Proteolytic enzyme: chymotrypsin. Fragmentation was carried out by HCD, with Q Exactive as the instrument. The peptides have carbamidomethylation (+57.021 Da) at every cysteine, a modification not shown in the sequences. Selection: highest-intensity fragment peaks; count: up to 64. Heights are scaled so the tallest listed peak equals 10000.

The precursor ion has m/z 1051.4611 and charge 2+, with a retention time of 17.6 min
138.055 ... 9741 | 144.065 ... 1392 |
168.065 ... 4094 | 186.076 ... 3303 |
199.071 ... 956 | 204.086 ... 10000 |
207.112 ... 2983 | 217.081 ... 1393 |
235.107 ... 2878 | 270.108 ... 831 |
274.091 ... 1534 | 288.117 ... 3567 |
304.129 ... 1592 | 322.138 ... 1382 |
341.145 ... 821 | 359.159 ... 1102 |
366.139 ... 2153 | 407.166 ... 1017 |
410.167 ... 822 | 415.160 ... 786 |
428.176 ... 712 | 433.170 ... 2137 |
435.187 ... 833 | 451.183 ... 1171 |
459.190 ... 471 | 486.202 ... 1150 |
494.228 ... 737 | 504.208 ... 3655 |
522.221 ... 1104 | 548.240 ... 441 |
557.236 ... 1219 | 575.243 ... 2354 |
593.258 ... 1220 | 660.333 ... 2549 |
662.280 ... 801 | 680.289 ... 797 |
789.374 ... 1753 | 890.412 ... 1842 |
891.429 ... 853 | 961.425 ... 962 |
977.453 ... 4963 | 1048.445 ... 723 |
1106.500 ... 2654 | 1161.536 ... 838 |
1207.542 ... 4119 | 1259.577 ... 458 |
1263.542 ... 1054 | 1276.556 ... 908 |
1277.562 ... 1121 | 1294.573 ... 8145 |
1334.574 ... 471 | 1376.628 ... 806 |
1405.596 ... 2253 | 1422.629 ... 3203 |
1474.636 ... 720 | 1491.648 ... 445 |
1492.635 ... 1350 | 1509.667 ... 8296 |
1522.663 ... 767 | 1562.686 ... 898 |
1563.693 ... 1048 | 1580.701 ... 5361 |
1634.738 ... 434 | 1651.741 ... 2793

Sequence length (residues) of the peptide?
19 residues.

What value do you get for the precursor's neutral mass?
Multiplying (m/z − 1.00728) by 2 gives a neutral mass of 2100.908 Da.

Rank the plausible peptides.
SFSEAASQSTESTERQELD
Confidence: 99%

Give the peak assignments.
199.071 -> internal-SE-H2O | 207.112 -> a2 | 217.081 -> internal-SE | 235.107 -> b2 | 270.108 -> internal-SEA-H2O | 288.117 -> internal-SEA | 304.129 -> b3-H2O | 322.138 -> b3 | 359.159 -> internal-SEAA | 433.170 -> b4-H2O | 435.187 -> internal-FSEA | 451.183 -> b4 | 494.228 -> a5 | 504.208 -> b5-H2O | 522.221 -> b5 | 575.243 -> b6-H2O | 593.258 -> b6 | 660.333 -> y5 | 662.280 -> b7-H2O | 680.289 -> b7 | 789.374 -> y6 | 890.412 -> y7 | 977.453 -> y8 | 1106.500 -> y9 | 1207.542 -> y10 | 1276.556 -> y11-H2O | 1277.562 -> y11-NH3 | 1294.573 -> y11 | 1405.596 -> y12-NH3 | 1422.629 -> y12 | 1491.648 -> y13-H2O | 1492.635 -> y13-NH3 | 1509.667 -> y13 | 1562.686 -> y14-H2O | 1563.693 -> y14-NH3 | 1580.701 -> y14 | 1651.741 -> y15

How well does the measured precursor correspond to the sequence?
Calculated m/z: 1051.4615; error: -0.3 ppm.